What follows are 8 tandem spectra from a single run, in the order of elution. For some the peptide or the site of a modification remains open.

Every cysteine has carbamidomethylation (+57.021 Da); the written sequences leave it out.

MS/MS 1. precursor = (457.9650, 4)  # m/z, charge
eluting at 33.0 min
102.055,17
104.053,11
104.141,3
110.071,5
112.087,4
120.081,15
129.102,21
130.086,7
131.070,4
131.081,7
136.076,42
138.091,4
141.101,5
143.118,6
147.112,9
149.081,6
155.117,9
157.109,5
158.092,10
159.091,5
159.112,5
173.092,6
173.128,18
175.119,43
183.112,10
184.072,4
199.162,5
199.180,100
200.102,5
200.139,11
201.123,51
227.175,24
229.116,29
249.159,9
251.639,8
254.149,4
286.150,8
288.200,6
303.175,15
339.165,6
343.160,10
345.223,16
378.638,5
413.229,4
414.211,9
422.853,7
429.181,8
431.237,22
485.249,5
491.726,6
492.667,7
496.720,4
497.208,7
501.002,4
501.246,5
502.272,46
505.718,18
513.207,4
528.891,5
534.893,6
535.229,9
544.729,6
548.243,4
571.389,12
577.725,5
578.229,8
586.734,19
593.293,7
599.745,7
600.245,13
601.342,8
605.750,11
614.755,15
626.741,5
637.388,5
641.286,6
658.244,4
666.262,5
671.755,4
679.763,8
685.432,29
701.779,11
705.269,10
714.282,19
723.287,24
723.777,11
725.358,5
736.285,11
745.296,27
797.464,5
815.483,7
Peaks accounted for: y1 +R 175.119 | y2 +Q 303.175 | y3 +Q 431.237 | y4 +A 502.272 | y4^2 251.639 | y5 +V 601.342 | y11^2 666.262 | y12^2 +A 701.779 | y13^2 +S 745.296 | b2 +II 227.175 | y1-H2O 157.109 | y1-NH3 158.092 | y2-NH3 286.150 | y3-NH3 414.211 | y4-NH3 485.249 | y13-H2O^2 736.285 | a2 199.180 | imm. E 102.055 | imm. M 104.053 | imm. R-NH3 112.087
First choice: IILSADETEMSVAQQR plus a calcium ion in place of two protons (+37.947 Da), site not determined
Match confidence: 0.90
Also possible: n/a
From protein: Leucine-rich repeat-containing protein DDB_G0290503 isoform X1 (LOC106569441, A0ABM3CUI0)
Taxon: Salmo salar

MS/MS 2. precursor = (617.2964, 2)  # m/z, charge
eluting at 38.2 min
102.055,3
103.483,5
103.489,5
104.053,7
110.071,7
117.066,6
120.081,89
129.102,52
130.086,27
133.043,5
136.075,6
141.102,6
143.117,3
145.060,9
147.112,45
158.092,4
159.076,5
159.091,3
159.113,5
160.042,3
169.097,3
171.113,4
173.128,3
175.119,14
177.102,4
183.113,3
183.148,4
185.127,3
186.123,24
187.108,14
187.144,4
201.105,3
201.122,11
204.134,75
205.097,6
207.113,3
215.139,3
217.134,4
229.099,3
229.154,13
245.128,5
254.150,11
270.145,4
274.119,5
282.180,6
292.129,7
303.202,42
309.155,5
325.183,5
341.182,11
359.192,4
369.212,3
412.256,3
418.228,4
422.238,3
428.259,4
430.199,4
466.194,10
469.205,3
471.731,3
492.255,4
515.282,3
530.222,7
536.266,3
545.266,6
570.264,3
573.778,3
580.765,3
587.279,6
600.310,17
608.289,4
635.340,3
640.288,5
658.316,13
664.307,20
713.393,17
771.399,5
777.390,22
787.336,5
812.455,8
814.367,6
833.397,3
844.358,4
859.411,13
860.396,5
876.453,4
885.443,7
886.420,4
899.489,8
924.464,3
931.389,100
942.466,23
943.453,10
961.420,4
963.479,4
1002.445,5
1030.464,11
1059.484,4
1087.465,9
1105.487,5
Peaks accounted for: y1 +K 147.112 | y2 +G 204.134 | y3 +V 303.202 | y5 +FD[Cation:Na] 587.279 | y6 +A 658.316 | y7 +I 771.399 | y8 +N 885.443 | y9 +G 942.466 | y9^2 471.731 | y10^2 +F 545.266 | y11^2 +G 573.778 | b2 +SG 145.060 | b3 +F 292.129 | b9 931.389 | b10 +V 1030.464 | y1-H2O 129.102 | y1-NH3 130.086 | y2-H2O 186.123 | y2-NH3 187.108 | y10-H2O^2 536.266 | b3-H2O 274.119 | a2 117.066 | precursor-H2O^2 608.289 | int(GF-CO) 177.102 | int(IA) 185.127 | int(GF) 205.097 | int(IAFD[Cation:Na]) 469.205 | imm. F 120.081
First choice: SGFGNIAFDVGK + a sodium ion in place of a proton (+21.982 Da) (site open)
Match confidence: 0.90
Also possible: n/a

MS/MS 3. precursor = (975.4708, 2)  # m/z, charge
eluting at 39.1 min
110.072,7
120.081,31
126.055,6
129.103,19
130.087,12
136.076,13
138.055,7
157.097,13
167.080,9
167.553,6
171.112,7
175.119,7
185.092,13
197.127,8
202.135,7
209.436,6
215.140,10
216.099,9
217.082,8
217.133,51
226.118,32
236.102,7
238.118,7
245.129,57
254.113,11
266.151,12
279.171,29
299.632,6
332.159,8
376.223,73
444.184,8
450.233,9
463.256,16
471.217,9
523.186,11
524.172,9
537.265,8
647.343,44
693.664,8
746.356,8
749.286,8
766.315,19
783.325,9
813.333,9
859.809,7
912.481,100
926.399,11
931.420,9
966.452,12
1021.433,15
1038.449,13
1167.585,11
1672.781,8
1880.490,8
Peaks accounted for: y2 +FL 279.171 | y3 +P 376.223 | y4 +S 463.256 | y6 +PS 647.343 | y9 +PPA 912.481 | y12 +PGT 1167.585 | b2 +TN 216.099 | b5 +GGN 444.184 | b8 +NPQ 783.325 | b11 +PGT 1038.449 | b8-NH3 766.315 | b11-NH3 1021.433 | a3 245.129 | precursor-H2O^2 966.452 | int(PS-CO) 157.097 | int(PS-H2O) 167.080 | int(PS) 185.092 | int(PQ) 226.118 | int(PPA) 266.151 | int(SPF) 332.159 | int(PGTPP) 450.233 | int(PPAPSS) 537.265 | imm. F 120.081
First choice: TNGGNNPQPGTPPAPSSPFL
Match confidence: 0.90
Also possible: n/a
Error: -0.4 ppm
Share of listed intensity explained: 64%
From protein: Coagulation factor VIIi (f7i, A0ABM3D8P3)
Taxon: Salmo salar
Order taken from the database: T1-N2, G3-N5, N6-Q8, P9-T11, P12-A14, P15-S16, F19-L20

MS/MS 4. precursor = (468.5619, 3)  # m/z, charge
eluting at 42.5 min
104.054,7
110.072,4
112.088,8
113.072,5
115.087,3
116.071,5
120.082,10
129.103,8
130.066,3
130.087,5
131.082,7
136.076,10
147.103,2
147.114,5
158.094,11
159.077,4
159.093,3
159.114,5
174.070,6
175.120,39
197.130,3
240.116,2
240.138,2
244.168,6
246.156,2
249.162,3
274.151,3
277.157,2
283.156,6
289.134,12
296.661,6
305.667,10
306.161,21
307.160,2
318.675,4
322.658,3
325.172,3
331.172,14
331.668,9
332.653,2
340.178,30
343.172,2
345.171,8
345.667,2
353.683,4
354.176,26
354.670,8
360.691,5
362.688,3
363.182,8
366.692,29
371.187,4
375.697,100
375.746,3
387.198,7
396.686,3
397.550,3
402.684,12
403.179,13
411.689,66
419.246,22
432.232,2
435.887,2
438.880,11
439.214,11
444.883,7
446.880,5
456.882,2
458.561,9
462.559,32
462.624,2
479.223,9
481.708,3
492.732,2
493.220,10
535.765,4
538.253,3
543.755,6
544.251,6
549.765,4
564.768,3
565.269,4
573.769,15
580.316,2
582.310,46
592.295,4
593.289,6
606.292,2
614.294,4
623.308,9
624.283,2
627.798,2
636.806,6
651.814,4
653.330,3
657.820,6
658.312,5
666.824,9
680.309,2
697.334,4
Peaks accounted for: y1 +R 175.120 | y2 +M 306.161 | y3 +I 419.246 | y4 +Y 582.310 | y7^2 +IND[Cation:K] 481.708 | y8^2 +L 538.253 | y9^2 +A 573.769 | y10^2 +V 623.308 | y11^2 +S 666.824 | y11^3 444.883 | b2 +AS 159.077 | y1-NH3 158.094 | y2-NH3 289.134 | y9-H2O^2 564.768 | y10-H2O^2 614.294 | y11-H2O^2 657.820 | y11-NH3^2 658.312 | b3-H2O 240.138 | a2 131.082 | precursor-H2O^3 462.559 | imm. M 104.054 | imm. R-NH3 112.088 | imm. Y 136.076 | y9-H2O^2 iso1 565.269
First choice: ASVALINDYIMR with a potassium ion in place of a proton (+37.956 Da); the site is not settled
Match confidence: 0.90
Also possible: n/a
From protein: Protein Z-dependent protease inhibitor (serpina10b, A0A1S3SPJ9)
Taxon: Salmo salar

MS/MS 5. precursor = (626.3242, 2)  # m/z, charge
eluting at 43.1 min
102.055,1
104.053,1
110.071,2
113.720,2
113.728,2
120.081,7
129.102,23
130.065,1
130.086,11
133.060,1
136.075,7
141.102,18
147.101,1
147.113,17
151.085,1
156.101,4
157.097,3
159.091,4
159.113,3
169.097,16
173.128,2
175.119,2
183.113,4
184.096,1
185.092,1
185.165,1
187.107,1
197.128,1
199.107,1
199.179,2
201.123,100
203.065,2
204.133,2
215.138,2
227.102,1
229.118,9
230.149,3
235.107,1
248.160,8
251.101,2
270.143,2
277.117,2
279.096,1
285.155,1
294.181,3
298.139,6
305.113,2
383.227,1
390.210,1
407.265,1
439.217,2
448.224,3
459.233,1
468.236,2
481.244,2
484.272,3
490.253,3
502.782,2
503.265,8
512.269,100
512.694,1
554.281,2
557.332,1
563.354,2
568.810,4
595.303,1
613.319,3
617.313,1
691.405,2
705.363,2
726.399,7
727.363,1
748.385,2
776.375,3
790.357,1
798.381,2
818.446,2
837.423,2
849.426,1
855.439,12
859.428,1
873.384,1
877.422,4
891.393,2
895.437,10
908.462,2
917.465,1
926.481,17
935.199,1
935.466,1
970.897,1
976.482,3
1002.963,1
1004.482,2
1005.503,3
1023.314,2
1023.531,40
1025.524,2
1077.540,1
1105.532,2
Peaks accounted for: y1 +K 147.113 | y2 +T 248.160 | y5 +E[Cation:Na]TL 613.319 | y6 +I 726.399 | y7 +E 855.439 | y8 +A 926.481 | y9 +P 1023.531 | y9^2 512.269 | y10^2 +I 568.810 | b2 +DI 229.118 | b7 790.357 | b8 +T 891.393 | b9 +L 1004.482 | b10 +T 1105.532 | y1-H2O 129.102 | y1-NH3 130.086 | y2-H2O 230.149 | y5-H2O 595.303 | y7-H2O 837.423 | y8-H2O 908.462 | y9-H2O^2 503.265 | b8-H2O 873.384 | a2 201.123 | a10 1077.540 | precursor-H2O^2 617.313 | int(PA-CO) 141.102 | int(PA) 169.097 | int(TL-H2O) 197.128 | int(TL) 215.138 | int(PAE) 298.139 | imm. E 102.055
First choice: DIPAEIETLTK with a sodium ion in place of a proton (+21.982 Da) (unlocalised)
Match confidence: 0.90
Also possible: n/a
From protein: Type-4 ice-structuring protein LS-12 (AFP4, B5XDA4)
Taxon: Salmo salar

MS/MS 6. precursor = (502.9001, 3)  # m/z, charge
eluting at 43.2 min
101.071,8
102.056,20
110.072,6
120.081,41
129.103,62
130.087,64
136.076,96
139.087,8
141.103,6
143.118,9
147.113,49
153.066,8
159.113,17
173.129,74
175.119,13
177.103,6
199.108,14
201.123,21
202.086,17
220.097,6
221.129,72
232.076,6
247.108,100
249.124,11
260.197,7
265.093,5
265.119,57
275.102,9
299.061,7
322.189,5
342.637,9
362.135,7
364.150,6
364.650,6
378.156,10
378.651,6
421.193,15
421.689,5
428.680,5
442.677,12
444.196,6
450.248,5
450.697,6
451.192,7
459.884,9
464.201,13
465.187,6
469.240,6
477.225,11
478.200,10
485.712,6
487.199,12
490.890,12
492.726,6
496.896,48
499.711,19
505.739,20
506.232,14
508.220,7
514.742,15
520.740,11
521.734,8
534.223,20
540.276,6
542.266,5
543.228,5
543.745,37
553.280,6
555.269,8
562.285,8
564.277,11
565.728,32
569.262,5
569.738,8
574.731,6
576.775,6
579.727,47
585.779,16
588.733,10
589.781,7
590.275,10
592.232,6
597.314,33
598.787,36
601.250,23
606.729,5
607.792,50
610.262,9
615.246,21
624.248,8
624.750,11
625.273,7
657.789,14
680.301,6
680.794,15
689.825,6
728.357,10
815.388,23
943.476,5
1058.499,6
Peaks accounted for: y1 +K 147.113 | y2 +I 260.197 | y9^2 514.742 | y10^2 +V 564.277 | y11^2 +S 607.792 | y12^3 +Y 459.884 | y1-H2O 129.103 | y1-NH3 130.087 | y8-H2O^2 477.225 | y9-H2O^2 505.739 | y9-NH3^2 506.232 | y10-H2O^2 555.269 | y11-H2O^2 598.787 | b2-H2O 275.102 | b3-H2O 362.135 | a1 102.056 | a2 265.119 | precursor-H2O^3 496.896 | imm. Y 136.076
First choice: EYSVGTVLECAIK, carrying a potassium ion in place of a proton (+37.956 Da) at an undetermined site
Match confidence: 0.35
Also possible: n/a

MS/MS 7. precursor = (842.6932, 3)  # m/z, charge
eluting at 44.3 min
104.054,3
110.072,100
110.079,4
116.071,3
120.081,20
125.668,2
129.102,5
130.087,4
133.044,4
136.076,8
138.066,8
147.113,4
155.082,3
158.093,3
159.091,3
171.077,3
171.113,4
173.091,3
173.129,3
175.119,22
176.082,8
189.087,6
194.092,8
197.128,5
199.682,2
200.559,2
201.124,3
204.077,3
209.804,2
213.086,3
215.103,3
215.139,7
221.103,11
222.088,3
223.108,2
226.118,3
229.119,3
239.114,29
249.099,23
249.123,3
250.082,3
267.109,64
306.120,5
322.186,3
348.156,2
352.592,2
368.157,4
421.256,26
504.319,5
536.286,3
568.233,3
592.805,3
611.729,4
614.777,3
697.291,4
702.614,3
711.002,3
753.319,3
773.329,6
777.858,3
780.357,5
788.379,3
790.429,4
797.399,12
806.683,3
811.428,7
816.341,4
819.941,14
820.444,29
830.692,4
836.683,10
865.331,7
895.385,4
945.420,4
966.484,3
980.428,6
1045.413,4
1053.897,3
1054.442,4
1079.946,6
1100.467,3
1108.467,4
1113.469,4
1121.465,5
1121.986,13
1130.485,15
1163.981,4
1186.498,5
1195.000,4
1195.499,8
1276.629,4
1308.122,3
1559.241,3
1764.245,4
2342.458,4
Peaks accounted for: y1 +R 175.119 | y2 +F 322.186 | y3 +V 421.256 | y4 +D 536.286 | y6 +NF 797.399 | y13^2 773.329 | y19^2 1079.946 | y20^2 +T 1130.485 | y21^2 +E 1195.000 | b2 +HE 267.109 | b3 +T 368.157 | b5 +AE 568.233 | b7 +AN 753.319 | b16^2 865.331 | y1-NH3 158.093 | y6-NH3 780.357 | y20-H2O^2 1121.465 | y20-NH3^2 1121.986 | y21-NH3^2 1186.498 | b2-H2O 249.099 | a2 239.114 | precursor-H2O^3 836.683 | int(PG) 155.082 | int(TA) 173.091 | int(VE-CO) 201.124 | int(DV) 215.103 | int(APG) 226.118 | int(VE) 229.119 | imm. H 110.072 | imm. F 120.081 | imm. C(cam) 133.044 | y21^2 iso1 1195.499
First choice: HETAEANVECAPGPLDNFDVFR with a calcium ion in place of two protons (+37.947 Da); the site is not settled
Match confidence: 0.90
Also possible: n/a
From protein: Kininogen (LOC106584303, A0A1S3PBB7)
Taxon: Salmo salar

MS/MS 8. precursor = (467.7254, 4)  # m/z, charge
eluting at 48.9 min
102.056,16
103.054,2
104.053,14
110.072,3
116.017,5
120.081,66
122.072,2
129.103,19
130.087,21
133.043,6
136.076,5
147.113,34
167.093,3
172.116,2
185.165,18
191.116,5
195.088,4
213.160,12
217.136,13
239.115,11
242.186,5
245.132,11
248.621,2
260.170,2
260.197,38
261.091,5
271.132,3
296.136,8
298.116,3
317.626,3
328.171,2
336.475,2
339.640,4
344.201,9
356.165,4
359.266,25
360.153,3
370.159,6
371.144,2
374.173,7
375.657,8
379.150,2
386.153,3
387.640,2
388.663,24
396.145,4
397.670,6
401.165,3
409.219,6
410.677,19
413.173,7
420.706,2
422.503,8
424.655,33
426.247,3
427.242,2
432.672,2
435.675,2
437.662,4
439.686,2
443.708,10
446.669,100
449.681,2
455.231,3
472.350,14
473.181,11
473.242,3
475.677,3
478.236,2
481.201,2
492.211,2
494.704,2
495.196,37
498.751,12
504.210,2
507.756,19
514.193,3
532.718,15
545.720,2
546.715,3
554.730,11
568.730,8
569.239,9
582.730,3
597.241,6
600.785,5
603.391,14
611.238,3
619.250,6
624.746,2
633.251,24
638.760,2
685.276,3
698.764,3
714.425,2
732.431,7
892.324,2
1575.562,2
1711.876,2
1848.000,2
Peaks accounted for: y1 +K 147.113 | y2 +L 260.197 | y3 +V 359.266 | y4 +I 472.350 | y5 +M 603.391 | y6 +E 732.431 | y10^2 600.785 | b2 +TH 239.115 | b3 +G 296.136 | b4 +I 409.219 | b5 +C 569.239 | b8 +VAD[Cation:K] 892.324 | b8^2 446.669 | b9^2 +P 495.196 | b10^2 +F 568.730 | b11^2 +E 633.251 | b12^2 +M 698.764 | y1-H2O 129.103 | y1-NH3 130.087 | y2-H2O 242.186 | y6-H2O 714.425 | b8-H2O^2 437.662 | int(HG-CO) 167.093 | int(IV-CO) 185.165 | int(HG) 195.088 | int(IV) 213.160 | int(MI-CO) 217.136 | int(MI) 245.132 | int(EM) 261.091 | int(MIV) 344.201 | int(PFE) 374.173 | int(EMIV) 473.242 | imm. E 102.056 | imm. M 104.053 | imm. H 110.072 | imm. F 120.081 | imm. C(cam) 133.043
First choice: THGICVADPFEMIVLK with a potassium ion in place of a proton (+37.956 Da) (unlocalised)
Match confidence: 0.90
Also possible: n/a

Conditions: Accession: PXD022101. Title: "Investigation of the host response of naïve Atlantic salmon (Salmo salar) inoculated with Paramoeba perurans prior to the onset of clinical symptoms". The sample derives from Salmo salar. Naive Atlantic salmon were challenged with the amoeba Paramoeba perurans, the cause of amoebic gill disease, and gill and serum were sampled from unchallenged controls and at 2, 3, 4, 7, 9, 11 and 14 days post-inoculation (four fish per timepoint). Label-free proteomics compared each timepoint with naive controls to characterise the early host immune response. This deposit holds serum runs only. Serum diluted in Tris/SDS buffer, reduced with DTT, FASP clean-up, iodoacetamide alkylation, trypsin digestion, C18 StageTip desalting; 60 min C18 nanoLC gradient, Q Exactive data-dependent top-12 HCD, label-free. The sample: material: blood serum. Protein cleavage by trypsin. Peptides were fragmented with HCD and the spectra were recorded on Q Exactive.